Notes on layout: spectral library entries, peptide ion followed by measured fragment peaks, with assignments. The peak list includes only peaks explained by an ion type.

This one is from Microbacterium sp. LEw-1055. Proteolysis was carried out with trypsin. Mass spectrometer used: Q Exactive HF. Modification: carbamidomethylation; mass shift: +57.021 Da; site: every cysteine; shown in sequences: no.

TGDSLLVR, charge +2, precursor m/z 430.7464
72.081 | 33 immonium V;
74.061 | 38 a1;
86.097 | 100 immonium L/I;
131.081 | 11 a2;
159.076 | 28 b2;
175.119 | 29 y1;
274.186 | 7 y2;
387.271 | 9 y3;
587.392 | 7 y5
Confidence: firm

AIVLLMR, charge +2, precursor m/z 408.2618
72.081 | 29 immonium V;
86.097 | 100 immonium L/I;
112.087 | 3 immonium R-NH3;
157.133 | 83 a2;
175.119 | 30 y1;
185.129 | 20 b2;
185.164 | 14 internal IV-CO;
213.159 | 6 internal IV;
284.194 | 5 b3;
289.132 | 7 y2-NH3;
419.244 | 15 y3;
532.325 | 12 y4;
631.396 | 14 y5
Confidence: firm

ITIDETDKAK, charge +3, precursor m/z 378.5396
84.045 | 2 immonium E-H2O;
84.081 | 12 immonium K-NH3;
86.097 | 100 immonium L/I;
129.102 | 20 y1-H2O;
130.086 | 2 y1-NH3;
147.113 | 5 y1;
187.144 | 49 a2;
215.138 | 5 b2;
217.082 | 2 internal TD;
218.150 | 2 y2;
229.117 | 2 internal ID;
244.128 | 2 internal DK;
245.076 | 6 internal DE;
346.244 | 3 y3;
562.317 | 2 y5;
691.363 | 2 y6;
806.393 | 9 y7
Confidence: firm

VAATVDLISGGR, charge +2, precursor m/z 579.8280
86.097 | 8 immonium L/I;
143.118 | 68 a2;
155.082 | 7 internal AT-H2O;
171.113 | 100 b2;
173.091 | 10 internal AT;
242.150 | 21 b3;
289.160 | 7 y3;
325.186 | 25 b4-H2O;
343.197 | 7 b4;
376.193 | 32 y4;
489.277 | 23 y5;
602.363 | 28 y6;
717.386 | 52 y7;
816.453 | 12 y8;
988.538 | 12 y10
Confidence: firm